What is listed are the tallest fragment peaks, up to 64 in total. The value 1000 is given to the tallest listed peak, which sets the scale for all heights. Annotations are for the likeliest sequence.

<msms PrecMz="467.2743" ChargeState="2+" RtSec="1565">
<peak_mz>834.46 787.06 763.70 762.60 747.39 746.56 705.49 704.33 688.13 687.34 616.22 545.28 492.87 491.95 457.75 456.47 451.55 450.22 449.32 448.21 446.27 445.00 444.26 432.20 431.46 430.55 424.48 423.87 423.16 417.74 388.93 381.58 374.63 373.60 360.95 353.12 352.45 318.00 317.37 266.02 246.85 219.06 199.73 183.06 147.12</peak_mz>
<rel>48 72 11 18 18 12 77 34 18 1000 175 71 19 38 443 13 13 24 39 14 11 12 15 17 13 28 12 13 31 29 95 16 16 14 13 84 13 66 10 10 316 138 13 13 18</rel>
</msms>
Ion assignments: 545.28 = y5, 616.22 = y6 +A, 687.34 = y7 +A, 834.46 = y8 +F, 417.74 = y8^2, 246.85 = b2 +VF, 318.00 = b3 +A, 388.93 = b4 +A, 787.06 = b8, 219.06 = a2
Top hit: VFAAGELVK (almost certain)
Mods: none
Molecular formula: C44H72N10O12
Calculated mass: 932.5331 Da
Matched intensity: 63%
Source protein: Xaa-Pro aminopeptidase (Amuc_1106, B2UR47)
Organism: Akkermansia muciniphila
Measured neutral mass: 932.534 Da
Residues whose order the peaks leave open: G5-V8

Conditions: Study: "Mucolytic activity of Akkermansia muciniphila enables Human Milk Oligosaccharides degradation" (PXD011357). organism=Akkermansia muciniphila ATCC BAA-835. Sample conditions: strain: Muc T (ATCC BAA-835); material: cells; genotype: wild type; medium: basal medium with 0.5% purified mucin; time: 15 h. Digestion protease: trypsin. The measurements used LTQ Orbitrap as the mass spectrometer and CID for fragmentation. Fragment masses are of low resolution, good to about 0.5 m/z.